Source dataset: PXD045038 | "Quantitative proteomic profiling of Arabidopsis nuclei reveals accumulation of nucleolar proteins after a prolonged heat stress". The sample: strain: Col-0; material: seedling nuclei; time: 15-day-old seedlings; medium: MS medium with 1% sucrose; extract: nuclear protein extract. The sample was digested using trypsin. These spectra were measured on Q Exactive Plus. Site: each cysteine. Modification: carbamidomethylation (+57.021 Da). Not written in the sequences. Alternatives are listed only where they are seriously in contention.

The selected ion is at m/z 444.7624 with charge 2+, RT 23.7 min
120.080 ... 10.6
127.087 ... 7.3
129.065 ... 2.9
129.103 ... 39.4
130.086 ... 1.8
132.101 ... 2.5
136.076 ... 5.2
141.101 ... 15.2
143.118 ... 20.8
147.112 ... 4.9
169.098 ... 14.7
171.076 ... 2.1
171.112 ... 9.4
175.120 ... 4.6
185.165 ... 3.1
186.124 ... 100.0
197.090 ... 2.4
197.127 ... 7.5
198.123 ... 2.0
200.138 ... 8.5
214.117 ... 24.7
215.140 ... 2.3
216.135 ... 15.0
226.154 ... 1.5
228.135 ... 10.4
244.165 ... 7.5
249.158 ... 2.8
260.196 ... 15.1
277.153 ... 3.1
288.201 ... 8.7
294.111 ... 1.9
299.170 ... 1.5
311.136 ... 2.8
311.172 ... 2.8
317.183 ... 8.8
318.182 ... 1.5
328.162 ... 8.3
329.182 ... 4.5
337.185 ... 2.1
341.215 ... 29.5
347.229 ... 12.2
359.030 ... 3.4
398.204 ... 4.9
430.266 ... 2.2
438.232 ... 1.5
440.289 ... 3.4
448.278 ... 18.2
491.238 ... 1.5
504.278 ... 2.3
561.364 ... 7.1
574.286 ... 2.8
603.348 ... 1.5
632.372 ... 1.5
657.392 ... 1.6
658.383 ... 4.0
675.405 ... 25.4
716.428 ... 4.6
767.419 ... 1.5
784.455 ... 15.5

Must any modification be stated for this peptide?
None to report.

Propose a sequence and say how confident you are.
NVNITSKL (prob. 0.99)

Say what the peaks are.
132.101 y1, 260.196 y2, 347.229 y3, 448.278 y4, 561.364 y5, 675.405 y6, 214.117 b2, 328.162 b3, 430.266 y4-H2O, 657.392 y6-H2O, 658.383 y6-NH3, 197.090 b2-NH3, 311.136 b3-NH3, 186.124 a2, 197.127 int(IT-H2O), 198.123 int(SK-H2O), 200.138 int(NI-CO), 215.140 int(IT), 216.135 int(SK), 228.135 int(NI), 299.170 int(TSK-H2O), 311.172 int(NIT-H2O), 317.183 int(TSK), 329.182 int(NIT)

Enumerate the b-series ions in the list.
b2 and b3.